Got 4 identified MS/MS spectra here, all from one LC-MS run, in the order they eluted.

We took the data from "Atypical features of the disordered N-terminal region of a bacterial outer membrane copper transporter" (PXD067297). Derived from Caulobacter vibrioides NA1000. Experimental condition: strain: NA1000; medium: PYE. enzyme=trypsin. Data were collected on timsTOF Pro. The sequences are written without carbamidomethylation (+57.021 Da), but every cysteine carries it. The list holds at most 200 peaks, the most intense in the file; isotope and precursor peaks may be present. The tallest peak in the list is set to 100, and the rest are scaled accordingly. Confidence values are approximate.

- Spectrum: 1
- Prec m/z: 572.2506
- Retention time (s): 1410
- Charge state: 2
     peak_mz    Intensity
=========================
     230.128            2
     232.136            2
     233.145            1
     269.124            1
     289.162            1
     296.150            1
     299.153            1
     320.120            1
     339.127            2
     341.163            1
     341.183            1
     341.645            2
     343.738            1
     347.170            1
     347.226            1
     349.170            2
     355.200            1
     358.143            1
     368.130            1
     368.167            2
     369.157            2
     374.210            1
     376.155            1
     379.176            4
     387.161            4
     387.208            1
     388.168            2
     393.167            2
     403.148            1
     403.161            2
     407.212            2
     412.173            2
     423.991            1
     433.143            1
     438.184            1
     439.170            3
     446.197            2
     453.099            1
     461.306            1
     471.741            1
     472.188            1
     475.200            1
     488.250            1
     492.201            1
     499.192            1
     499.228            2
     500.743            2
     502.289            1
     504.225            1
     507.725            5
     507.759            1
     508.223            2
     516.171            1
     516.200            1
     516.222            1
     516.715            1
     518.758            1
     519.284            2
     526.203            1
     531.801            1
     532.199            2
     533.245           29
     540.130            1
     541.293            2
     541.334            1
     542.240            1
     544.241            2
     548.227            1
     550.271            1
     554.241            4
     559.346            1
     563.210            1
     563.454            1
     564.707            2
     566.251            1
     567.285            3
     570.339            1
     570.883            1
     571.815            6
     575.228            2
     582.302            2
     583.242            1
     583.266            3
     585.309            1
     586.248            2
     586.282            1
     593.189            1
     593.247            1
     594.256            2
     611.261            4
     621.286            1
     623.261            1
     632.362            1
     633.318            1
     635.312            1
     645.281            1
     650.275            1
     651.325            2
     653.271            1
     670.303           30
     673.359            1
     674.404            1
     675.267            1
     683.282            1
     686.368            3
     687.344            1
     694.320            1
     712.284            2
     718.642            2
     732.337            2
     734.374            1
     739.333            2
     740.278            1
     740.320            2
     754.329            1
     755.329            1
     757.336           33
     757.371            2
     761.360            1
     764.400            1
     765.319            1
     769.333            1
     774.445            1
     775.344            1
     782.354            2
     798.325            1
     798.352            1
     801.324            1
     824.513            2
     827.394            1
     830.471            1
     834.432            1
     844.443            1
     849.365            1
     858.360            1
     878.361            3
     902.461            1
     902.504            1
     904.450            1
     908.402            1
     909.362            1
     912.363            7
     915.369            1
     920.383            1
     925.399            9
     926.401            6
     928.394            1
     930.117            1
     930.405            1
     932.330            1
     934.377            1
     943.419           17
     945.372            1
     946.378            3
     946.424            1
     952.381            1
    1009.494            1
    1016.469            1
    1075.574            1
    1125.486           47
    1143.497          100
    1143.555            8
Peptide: EAWSHWDGR
Confidence: 99%
Precursor error: -2.4 ppm
Bonds covered: 7 of 8
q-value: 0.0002
Protein match: N-succinylarginine dihydrolase 2 (astB2, Q9A7W1)
What each peak is: precursor+ = 1143.50; y6+ = 757.34; y5+ = 670.30; y4+ = 533.25; y7+ = 943.42; y7-H2O+ = 925.40; b7+ = 912.36; y7-H2O+ isotope = 926.40; y8++ = 507.73; y6++ = 379.18; b3+ = 387.16; b5+ = 611.26; HWD internal = 439.17; b3+ isotope = 388.17; b3-H2O+ = 369.16; y6-NH3+ = 740.32; y2+ = 232.14; y6-H2O+ = 739.33; y8++ isotope = 508.22; y4-NH3+ = 516.22; b5-H2O+ = 593.25; SHWD internal = 526.20; y5-NH3+ = 653.27; y3+ = 347.17

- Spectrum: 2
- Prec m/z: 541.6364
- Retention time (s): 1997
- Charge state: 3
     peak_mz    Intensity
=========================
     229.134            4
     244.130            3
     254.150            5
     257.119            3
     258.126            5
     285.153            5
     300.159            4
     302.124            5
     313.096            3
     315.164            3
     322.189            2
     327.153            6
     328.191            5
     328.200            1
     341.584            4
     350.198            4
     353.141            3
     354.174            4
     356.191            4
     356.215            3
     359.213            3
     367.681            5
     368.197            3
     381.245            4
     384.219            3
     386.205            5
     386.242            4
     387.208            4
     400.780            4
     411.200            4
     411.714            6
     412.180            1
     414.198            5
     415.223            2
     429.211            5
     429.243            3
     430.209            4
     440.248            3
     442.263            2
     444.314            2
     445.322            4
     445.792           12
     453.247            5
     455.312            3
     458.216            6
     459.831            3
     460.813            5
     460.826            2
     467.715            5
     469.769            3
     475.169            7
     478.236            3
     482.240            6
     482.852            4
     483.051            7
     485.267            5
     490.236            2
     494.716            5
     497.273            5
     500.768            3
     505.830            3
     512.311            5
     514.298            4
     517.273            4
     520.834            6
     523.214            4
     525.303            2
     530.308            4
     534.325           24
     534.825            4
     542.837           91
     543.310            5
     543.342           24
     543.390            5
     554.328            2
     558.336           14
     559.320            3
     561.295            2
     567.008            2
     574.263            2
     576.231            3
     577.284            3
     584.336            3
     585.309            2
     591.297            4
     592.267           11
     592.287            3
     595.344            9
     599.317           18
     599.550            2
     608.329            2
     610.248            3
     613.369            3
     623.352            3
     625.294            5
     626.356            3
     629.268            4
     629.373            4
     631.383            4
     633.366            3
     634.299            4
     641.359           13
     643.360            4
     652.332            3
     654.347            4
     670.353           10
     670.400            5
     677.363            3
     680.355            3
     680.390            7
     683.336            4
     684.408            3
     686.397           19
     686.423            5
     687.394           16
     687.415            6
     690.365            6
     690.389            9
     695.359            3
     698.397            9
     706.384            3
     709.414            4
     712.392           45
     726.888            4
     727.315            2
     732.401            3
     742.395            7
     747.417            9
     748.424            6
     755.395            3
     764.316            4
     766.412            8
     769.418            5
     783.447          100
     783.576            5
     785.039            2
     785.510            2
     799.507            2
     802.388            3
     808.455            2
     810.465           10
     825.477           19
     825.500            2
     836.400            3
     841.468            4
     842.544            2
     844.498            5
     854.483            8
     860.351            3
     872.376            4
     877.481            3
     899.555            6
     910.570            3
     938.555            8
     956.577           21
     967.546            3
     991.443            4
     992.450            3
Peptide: AGGAVVSGVAAPGAGLNVR
Confidence: 90%
Precursor error: -1.6 ppm
Bonds covered: 8 of 18
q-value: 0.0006
Protein match: Lipoprotein (CCNA_01373, A0A0H3C750)
What each peak is: y8+ = 783.45; y7+ = 686.40; b8+ = 599.32; y5+ = 558.34; y8-NH3+ = 766.41; y9+ = 854.48; b10+ = 769.42; b5+ = 356.19; y6+ = 629.37; SGVA internal = 315.16; b4+ = 257.12; VSG internal = 244.13; a5+ = 328.20

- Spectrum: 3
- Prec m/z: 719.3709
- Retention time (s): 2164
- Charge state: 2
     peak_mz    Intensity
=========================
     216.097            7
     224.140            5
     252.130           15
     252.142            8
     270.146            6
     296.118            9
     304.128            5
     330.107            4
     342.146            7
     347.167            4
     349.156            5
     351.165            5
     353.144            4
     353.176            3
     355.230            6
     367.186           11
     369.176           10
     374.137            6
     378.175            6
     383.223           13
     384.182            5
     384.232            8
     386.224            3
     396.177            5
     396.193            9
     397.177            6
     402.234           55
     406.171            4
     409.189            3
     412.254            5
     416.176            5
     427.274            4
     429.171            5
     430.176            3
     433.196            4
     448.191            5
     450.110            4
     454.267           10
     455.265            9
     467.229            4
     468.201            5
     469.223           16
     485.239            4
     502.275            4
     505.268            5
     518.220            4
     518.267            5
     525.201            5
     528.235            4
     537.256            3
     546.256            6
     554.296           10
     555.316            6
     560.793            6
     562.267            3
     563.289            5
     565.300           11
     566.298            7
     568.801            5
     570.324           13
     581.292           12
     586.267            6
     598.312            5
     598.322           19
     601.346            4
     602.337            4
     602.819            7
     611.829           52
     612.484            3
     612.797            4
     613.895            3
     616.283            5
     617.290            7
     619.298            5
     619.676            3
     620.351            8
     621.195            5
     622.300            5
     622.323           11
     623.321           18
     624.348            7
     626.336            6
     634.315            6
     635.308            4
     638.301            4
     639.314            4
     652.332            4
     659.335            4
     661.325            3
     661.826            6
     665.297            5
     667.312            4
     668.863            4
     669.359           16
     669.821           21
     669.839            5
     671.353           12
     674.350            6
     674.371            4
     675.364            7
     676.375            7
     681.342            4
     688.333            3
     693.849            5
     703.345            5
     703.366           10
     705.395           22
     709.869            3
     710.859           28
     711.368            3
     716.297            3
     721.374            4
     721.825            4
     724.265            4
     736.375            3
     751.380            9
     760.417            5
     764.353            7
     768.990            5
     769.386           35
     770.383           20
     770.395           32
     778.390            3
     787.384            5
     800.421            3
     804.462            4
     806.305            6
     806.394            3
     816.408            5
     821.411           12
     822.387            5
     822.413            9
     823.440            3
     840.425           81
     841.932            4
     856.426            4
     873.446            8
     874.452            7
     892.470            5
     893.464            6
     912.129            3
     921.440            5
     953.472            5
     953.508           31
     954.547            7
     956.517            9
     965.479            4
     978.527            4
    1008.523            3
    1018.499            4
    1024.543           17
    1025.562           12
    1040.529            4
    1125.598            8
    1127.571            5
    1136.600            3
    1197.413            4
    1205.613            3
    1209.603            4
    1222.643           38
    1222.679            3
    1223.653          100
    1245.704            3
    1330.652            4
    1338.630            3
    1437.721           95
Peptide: TNPTALAFGYPASK
Confidence: 99%
Precursor error: -1.9 ppm
Bonds covered: 9 of 13
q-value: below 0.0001
Protein match: Histidine triad (HIT) hydrolase (CCNA_01215, A0A0H3C7E5)
What each peak is: y8+ = 840.43; y4+ = 402.23; y12++ = 611.83; y12+ = 1222.64; y7+ = 769.39; y7+ isotope = 770.40; y9+ = 953.51; precursor-NH3++ = 710.86; y7+ isotope = 770.38; b6+ = 598.32; y10+ = 1024.54; b7+ = 669.36; a6+ = 570.32; b6-NH3+ = 581.29; y6+ = 622.32; y5+ = 565.30; PTALA internal = 454.27; y11-H2O++ = 554.30; y7-H2O+ = 751.38; b4-H2O+ = 396.19; b9+ = 873.45; y11+ = 1125.60; b2+ = 216.10; y12-H2O++ = 602.82; b9+ isotope = 874.45; b4-NH3+ = 397.18; PTA internal = 270.15; y11++ = 563.29; b5-NH3+ = 468.20; b5+ = 485.24; b10-H2O+ = 1018.50; b7-NH3+ = 652.33; b5-H2O+ = 467.23; b9-NH3+ = 856.43; y12-NH3+ = 1205.61

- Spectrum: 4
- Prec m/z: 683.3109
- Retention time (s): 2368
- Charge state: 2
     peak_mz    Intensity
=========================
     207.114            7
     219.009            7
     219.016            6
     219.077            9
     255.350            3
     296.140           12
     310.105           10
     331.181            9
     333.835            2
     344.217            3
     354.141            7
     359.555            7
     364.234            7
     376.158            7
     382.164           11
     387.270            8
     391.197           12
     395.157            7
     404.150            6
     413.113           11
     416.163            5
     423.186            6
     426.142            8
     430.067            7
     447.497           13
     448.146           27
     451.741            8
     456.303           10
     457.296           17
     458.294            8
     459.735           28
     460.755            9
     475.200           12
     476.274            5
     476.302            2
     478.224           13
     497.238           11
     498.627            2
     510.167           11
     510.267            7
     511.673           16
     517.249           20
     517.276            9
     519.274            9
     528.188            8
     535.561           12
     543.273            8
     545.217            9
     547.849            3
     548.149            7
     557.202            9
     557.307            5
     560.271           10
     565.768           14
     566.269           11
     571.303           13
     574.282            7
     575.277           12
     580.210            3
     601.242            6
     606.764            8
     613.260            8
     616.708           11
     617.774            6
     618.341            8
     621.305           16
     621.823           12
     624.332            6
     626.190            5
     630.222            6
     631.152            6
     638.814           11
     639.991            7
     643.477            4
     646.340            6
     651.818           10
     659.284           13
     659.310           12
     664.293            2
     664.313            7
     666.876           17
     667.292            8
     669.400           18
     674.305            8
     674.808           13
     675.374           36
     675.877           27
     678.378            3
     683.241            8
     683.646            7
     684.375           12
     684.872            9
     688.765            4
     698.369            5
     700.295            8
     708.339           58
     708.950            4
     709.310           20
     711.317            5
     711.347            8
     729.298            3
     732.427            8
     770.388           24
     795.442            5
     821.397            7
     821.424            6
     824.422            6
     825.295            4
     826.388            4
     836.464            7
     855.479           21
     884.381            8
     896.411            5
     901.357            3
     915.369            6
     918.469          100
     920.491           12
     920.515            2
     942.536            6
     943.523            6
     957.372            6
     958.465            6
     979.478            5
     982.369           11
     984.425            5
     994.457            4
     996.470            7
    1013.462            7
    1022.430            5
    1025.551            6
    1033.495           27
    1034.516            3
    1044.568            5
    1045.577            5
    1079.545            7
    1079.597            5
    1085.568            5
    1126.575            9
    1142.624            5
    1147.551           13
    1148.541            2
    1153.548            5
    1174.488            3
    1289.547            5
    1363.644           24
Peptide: SMNDPLSDM[Oxidation]IAR
Confidence: 99%
Precursor error: +0.6 ppm
Bonds covered: 6 of 11
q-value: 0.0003
Protein match: Small ribosomal subunit protein uS8 (rpsH, B8H4E8)
What each peak is: y8+ = 918.47; y6+ = 708.34; y8++ = 459.74; y9+ = 1033.50; b4+ = 448.15; y9++ = 517.25; y5+ = 621.31; y10-NH3++ = 565.77; precursor-NH3++ = 674.81; y10+ = 1147.55; y10-NH3++ isotope = 566.27; b2+ = 219.08; precursor-H2O++ = 674.31; y10++ = 574.28; y7+ = 821.42; y5-CH4SO+ = 557.31; b11-NH3+ = 1174.49